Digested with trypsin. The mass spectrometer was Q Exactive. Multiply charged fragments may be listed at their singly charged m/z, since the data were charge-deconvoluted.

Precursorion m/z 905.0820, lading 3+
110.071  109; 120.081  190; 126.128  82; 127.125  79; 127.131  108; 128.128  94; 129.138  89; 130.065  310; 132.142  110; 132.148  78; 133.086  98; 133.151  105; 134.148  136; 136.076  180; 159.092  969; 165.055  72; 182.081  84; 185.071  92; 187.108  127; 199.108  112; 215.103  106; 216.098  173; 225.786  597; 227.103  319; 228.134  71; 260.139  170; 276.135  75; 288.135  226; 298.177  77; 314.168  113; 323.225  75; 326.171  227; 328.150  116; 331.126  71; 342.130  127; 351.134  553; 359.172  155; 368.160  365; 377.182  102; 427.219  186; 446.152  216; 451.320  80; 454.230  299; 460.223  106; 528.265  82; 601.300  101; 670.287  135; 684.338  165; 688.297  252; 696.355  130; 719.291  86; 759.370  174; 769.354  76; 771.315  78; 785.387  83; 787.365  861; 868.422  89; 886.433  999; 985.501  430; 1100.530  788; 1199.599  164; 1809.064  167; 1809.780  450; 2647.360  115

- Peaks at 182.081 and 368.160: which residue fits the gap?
  The match is tryptophan (W): gap 186.079, residue mass 186.079.

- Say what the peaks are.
  y1 182.081, y2 368.160, b2 199.108, b3 328.150, b4 427.219, b5 528.265, b6 688.297, b7 787.365, b8 886.433, b9 985.501, b10 1100.530, b11 1199.599, b6-H2O 670.287, b7-H2O 769.354, b8-H2O 868.422, a7 759.370, int VS 187.108, int VD 215.103, int SQ 216.098, int PE 227.103, int VQ 228.134, int TW-CO 260.139, int QF 276.135, int TW 288.135, int VVD 314.168, int PEV 326.171, int SQD 331.126, int DPE 342.130, int C[Carbamidomethyl]VV 359.172, int QFT 377.182, int SQDD 446.152, int PEVQ 454.230, int VTC[Carbamidomethyl]V 460.223, int PEVQF 601.300, immonium F 120.081, immonium Y 136.076, immonium W 159.092

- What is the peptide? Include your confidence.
  1. TPEVTC[Carbamidomethyl]VVVDVSQDDPEVQFTWY [0.99]

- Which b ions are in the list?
  b2, b3, b4, b5, b6, b7, b8, b9, b10 and b11.

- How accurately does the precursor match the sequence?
  Theoretical m/z 905.0828; mass error -0.9 ppm.

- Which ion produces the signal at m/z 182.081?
  m/z 182.081, ion y1, the last residue (Y), charge 1+.

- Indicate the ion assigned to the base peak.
  The peak at m/z 886.433 is the ion b8, which here means the first 8 residues (TPEVTCVV), charge 1+.